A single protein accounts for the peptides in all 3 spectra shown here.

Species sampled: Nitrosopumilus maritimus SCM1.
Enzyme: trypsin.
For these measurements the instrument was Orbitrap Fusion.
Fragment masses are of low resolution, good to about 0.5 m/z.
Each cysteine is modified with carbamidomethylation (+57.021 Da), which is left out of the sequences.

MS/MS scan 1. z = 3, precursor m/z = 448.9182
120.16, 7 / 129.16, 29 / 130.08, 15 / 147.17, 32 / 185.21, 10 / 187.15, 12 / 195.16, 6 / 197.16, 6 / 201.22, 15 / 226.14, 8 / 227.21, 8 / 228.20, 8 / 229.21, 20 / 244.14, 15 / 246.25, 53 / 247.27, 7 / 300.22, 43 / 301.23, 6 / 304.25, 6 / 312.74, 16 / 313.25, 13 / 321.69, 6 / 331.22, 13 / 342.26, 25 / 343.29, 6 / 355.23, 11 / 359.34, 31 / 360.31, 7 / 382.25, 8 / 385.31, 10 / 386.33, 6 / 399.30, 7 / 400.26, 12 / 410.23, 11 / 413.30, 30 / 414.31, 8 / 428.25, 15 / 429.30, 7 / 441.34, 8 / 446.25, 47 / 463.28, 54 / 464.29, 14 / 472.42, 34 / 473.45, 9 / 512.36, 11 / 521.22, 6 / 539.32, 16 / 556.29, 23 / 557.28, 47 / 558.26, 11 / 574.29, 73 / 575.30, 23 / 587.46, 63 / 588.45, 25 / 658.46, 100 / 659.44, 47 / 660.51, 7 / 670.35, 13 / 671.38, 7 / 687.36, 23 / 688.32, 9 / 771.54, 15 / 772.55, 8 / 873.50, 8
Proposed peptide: KDSDQLADIIVK
Assignment confidence: firm, 99%
Interpreted peaks: y1-H2O = 129.16, y1 = 147.17, b2-H2O = 226.14, b2-NH3 = 227.21, y2-NH3 = 229.21, b2 = 244.14, y2 = 246.25, b3-H2O = 313.25, b3 = 331.22, y3-NH3 = 342.26, y3 = 359.34, y3 isotope = 360.31, b4-H2O or b8-H2O++ = 428.25, y8-H2O++ = 441.34, b4 = 446.25, y4 = 472.42, y4 isotope = 473.45, b5-H2O = 556.29, b5-NH3 = 557.28, b5-NH3 isotope = 558.26, b5 = 574.29, b5 isotope = 575.30, y5 = 587.46, y5 isotope = 588.45, y6 = 658.46, y6 isotope = 659.44, b6 = 687.36, b6 isotope = 688.32, y7 = 771.54, y7 isotope = 772.55, b8 = 873.50

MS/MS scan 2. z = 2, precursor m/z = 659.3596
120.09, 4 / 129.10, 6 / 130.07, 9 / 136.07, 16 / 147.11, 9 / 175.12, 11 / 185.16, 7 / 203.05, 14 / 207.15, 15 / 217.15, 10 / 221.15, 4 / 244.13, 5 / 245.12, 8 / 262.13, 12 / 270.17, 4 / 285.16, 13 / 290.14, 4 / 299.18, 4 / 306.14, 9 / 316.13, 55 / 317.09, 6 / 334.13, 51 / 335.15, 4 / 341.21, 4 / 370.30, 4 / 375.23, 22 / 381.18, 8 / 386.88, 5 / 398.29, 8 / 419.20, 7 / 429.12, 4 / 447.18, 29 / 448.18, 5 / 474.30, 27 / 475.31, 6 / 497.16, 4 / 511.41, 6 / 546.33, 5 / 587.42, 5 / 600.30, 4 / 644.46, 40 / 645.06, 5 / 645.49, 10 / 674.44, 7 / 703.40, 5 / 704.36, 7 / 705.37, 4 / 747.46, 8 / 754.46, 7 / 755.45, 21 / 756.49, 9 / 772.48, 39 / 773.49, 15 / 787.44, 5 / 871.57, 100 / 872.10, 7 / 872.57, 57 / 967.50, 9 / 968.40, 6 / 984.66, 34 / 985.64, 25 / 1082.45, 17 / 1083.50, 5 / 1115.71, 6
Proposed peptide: DSMIVQGIVLDK
Assignment confidence: firm, 99%
Interpreted peaks: y1-H2O = 129.10, y1-NH3 = 130.07, y1 = 147.11, a2 = 175.12, b2-H2O = 185.16, b2 = 203.05, y2-H2O = 244.13, y2-NH3 = 245.12, y2 = 262.13, a3 = 306.14, b3-H2O = 316.13, b3 = 334.13, y3 = 375.23, y7++ = 386.88, a4 = 419.20, b4-H2O = 429.12, b4 = 447.18, b4 isotope = 448.18, y4 = 474.30, y4 isotope = 475.31, b5 = 546.33, y5 = 587.42, y6 = 644.46, b6 = 674.44, a7 = 703.40, y7-H2O = 754.46, y7-NH3 = 755.45, y7-NH3 isotope = 756.49, y7 = 772.48, y7 isotope = 773.49, y8 = 871.57, y9-NH3 = 967.50, y9-NH3 isotope = 968.40, y9 = 984.66, y9 isotope = 985.64, y10 = 1115.71

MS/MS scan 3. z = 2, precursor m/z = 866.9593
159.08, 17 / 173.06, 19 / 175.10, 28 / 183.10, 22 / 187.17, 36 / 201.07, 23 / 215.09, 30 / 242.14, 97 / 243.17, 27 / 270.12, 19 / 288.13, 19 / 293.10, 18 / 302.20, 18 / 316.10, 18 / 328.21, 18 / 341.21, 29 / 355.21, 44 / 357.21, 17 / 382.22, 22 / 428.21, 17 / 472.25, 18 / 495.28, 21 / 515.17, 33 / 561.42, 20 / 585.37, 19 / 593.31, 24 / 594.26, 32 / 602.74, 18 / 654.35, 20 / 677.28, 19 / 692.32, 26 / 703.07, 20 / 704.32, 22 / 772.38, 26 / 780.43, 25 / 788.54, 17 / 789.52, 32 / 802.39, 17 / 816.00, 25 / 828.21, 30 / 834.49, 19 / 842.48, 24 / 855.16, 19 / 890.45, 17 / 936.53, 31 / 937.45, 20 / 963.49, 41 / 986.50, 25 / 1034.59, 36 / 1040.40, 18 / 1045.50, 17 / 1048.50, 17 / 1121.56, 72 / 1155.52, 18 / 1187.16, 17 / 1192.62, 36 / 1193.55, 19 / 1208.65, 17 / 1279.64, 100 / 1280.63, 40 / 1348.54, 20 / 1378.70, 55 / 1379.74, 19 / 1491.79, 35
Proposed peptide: LQIVSASAEAACMILR
Assignment confidence: firm, 99%
Interpreted peaks: y1 = 175.10, b2 = 242.14, y2-H2O = 270.12, y2 = 288.13, b3 = 355.21, y10++ = 561.42, y5 = 692.32, y7 = 834.49, y8 = 963.49, y9 = 1034.59, y10 = 1121.56, y11 = 1192.62, y11 isotope = 1193.55, y12 = 1279.64, y12 isotope = 1280.63, y13 = 1378.70, y13 isotope = 1379.74, y14 = 1491.79

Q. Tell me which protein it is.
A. Thermosome (Nmar_1792, A9A3Y8).

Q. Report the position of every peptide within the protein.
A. KDSDQLADIIVK (173-184), DSMIVQGIVLDK (216-227), LQIVSASAEAACMILR (506-521).

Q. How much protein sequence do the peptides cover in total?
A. They cover 40 of 570 residues (7%).